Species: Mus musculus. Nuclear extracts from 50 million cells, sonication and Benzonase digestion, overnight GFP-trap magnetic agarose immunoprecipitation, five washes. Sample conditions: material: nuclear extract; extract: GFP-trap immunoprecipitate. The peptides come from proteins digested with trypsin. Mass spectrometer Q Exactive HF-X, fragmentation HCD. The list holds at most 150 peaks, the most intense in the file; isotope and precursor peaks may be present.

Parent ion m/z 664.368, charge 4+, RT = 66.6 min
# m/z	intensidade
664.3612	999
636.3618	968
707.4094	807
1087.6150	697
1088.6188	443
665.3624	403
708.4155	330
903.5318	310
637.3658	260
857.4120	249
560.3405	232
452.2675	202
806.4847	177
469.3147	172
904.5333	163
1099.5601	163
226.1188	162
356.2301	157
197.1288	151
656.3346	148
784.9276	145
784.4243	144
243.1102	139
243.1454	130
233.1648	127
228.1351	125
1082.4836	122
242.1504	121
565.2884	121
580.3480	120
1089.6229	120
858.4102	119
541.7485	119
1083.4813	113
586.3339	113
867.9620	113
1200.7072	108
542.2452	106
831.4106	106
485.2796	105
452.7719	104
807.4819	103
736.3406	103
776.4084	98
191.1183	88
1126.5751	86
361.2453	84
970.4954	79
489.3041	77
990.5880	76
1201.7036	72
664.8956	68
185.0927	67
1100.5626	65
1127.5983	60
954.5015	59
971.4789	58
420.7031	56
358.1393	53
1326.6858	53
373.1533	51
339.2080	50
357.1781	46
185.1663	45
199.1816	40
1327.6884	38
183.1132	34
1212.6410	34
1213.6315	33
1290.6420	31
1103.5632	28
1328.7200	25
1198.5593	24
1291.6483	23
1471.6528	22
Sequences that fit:
1. NQDKGISNLELNKLPSPVFAQTLK: 99%
Chemical formula: C118H196N32O37
Calculated mass: 2653.4439 Da
Bonds covered: 16 of 23
From protein: M-phase phosphoprotein 8 (Mphosph8, Q3TYA6)
Residues: 364-387
Taxon: Mus musculus
Residues the ladder does not order: N1-Q2, K4-I6, S7-N8, P15-S16, T22-K24
Fragment matches: internal-PS at 185.0927, internal-PV at 197.1288, internal-NL at 228.1351, b2+ at 243.1102, internal-NK at 243.1454, internal-LNK at 356.2301, internal-NLE at 357.1781, b3+ at 358.1393, y3+ at 361.2453, b8-NH3++ at 420.7031, y8++ at 452.2675, y8++ isotope at 452.7719, internal-LNKL at 469.3147, y4+ at 489.3041, b10-NH3++ at 541.7485, b10-NH3++ isotope at 542.2452, y5+ at 560.3405, b6+ at 656.3346, y6+ at 707.4094, y6+ isotope at 708.4155, b14++ at 784.4243, b14++ isotope at 784.9276, y7+ at 806.4847, y7+ isotope at 807.4819, b8+ at 857.4120, b8+ isotope at 858.4102, b16-NH3++ at 867.9620, y8+ at 903.5318, y8+ isotope at 904.5333, b9+ at 970.4954, y10+ at 1087.6150, y10+ isotope at 1088.6188, y10+ 2nd isotope at 1089.6229, b10+ at 1099.5601, b10+ isotope at 1100.5626, y11+ at 1200.7072, y11+ isotope at 1201.7036, b11+ at 1212.6410, b12+ at 1326.6858, b12+ isotope at 1327.6884